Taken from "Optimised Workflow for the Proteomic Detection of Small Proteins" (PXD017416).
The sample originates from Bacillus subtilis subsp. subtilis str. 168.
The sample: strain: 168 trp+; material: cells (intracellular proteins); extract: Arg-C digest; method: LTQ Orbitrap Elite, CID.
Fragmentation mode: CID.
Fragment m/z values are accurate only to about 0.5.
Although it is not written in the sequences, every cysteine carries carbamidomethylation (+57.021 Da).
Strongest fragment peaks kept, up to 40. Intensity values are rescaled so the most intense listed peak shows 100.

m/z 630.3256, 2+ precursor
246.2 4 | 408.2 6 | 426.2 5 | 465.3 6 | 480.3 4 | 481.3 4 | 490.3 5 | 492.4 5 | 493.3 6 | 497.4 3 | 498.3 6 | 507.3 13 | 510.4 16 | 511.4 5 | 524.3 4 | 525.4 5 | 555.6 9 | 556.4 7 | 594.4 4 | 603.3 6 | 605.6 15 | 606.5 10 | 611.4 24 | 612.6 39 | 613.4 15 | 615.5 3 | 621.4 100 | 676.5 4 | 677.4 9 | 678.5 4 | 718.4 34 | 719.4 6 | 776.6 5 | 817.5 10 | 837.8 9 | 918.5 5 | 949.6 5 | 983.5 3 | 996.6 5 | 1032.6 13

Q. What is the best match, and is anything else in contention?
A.
* QVNTVDIEDVK: 0.99

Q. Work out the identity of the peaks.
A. 621.4 parent-18^2, 718.4 y6, 1032.6 y9, 817.5 y7, 719.4 y6 isotope, 603.3 y5, 426.2 b4-17, 996.6 b9-18, 525.4 b5-17, 490.3 y4, 918.5 y8, 246.2 y2, 524.3 b5-18

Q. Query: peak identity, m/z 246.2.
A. That peak, m/z 246.2, is y2: the last 2 residues (VK), charge 1+.

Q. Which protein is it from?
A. Manganese-dependent inorganic pyrophosphatase (ppaC, P37487), residues 218 to 228.

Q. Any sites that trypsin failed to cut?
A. No, none.